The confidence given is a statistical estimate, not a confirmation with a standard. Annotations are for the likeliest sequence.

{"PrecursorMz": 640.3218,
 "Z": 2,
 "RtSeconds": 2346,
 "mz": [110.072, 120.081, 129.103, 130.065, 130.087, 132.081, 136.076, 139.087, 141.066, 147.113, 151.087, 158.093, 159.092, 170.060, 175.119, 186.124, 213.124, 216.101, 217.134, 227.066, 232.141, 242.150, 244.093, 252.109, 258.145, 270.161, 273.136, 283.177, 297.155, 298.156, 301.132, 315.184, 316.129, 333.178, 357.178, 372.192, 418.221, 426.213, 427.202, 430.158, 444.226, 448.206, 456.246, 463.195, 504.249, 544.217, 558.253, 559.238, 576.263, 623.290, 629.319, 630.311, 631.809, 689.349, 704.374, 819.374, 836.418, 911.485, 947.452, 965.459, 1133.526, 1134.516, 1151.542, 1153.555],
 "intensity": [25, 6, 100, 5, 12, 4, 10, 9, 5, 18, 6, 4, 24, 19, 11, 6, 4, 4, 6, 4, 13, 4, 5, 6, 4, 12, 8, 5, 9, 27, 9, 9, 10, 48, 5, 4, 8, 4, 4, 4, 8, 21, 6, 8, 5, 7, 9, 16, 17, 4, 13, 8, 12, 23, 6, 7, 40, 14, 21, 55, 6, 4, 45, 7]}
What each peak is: 120.081 imm. F; 129.103 y1-18; 130.087 y1-17; 147.113 y1; 159.092 imm. W; 242.150 internal-LQ; 244.093 internal-QD; 258.145 y2-18; 298.156 b2-17; 315.184 b2; 316.129 internal-WE; 333.178 y3; 357.178 internal-LQD; 426.213 b3-18; 427.202 b3-17; 430.158 internal-QDGE; 444.226 b3; 448.206 y4; 463.195 internal-WEF; 504.249 internal-FLQD; 558.253 y5-18; 559.238 y5-17; 576.263 y5; 631.809 precursor-17^2+; 689.349 y6; 704.374 b5; 836.418 y7; 965.459 y8; 1133.526 b9; 1134.516 y9-17; 1151.542 y9
Top candidate: KWEFLQDGEK [99%]
Modifications: none; Calculated monoisotopic mass: 1278.6245 Da; Share of listed intensity explained: 66%; Bond coverage: 8 of 9; Protein: ADP-ribosylhydrolase ARH1 (ADPRH, P54922); Position in protein: 23-32; Neutral mass: 1278.629 Da; Order not shown by the fragments: G8-E9

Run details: The sample was prepared from Homo sapiens. Which fragmentation method? HCD.